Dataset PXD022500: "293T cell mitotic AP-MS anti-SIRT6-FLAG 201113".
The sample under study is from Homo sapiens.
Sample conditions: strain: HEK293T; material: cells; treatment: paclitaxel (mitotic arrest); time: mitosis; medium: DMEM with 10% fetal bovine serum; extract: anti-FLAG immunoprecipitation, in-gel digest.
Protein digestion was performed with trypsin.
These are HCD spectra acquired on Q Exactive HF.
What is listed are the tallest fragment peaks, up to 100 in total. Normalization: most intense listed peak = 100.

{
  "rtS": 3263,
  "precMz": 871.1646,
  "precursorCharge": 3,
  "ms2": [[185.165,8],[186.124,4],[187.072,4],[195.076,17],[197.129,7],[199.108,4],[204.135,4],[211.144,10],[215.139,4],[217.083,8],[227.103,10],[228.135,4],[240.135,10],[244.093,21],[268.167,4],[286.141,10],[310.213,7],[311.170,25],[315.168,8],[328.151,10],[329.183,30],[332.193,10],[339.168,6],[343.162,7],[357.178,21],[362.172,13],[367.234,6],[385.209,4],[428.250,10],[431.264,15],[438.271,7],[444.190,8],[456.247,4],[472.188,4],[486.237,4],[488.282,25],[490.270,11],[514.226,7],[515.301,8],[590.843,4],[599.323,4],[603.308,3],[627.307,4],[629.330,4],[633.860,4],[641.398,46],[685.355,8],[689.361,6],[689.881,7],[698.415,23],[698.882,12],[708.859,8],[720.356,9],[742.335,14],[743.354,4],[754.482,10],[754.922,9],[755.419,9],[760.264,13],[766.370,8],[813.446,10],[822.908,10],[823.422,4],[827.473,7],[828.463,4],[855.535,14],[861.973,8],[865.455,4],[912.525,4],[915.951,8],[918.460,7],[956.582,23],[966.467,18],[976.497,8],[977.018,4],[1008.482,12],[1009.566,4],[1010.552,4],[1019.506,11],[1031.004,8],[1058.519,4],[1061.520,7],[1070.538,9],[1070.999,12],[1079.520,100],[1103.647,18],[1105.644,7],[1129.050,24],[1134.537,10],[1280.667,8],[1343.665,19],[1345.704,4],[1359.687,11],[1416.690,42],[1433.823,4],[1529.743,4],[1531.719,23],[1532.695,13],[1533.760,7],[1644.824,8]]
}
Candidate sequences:
#1 KQE[+57.0215]IEKPVAVSELFTTLPIVQGK	35%
#2 KQEIE[+57.0215]KPVAVSELFTTLPIVQGK	35%
#3 K[+57.0215]QEIEKPVAVSELFTTLPIVQGK	10%
The doubt is over which residue is modified.
Neutral mass: 2610.472 Da
Peaks accounted for under the best match:
- y2-H2O, 186.124
- y2, 204.135
- b2-NH3, 240.135
- y3-NH3, 315.168
- y3, 332.193
- y4, 431.264
- b11++, 633.860
- y6, 641.398
- b5, 685.355
- b12-H2O++, 689.361
- y7, 754.482
- b13++, 754.922
- b13++ M+1, 755.419
- b6, 813.446
- b14++, 828.463
- y8, 855.535
- y9, 956.582
- b8, 1009.566
- y10, 1103.647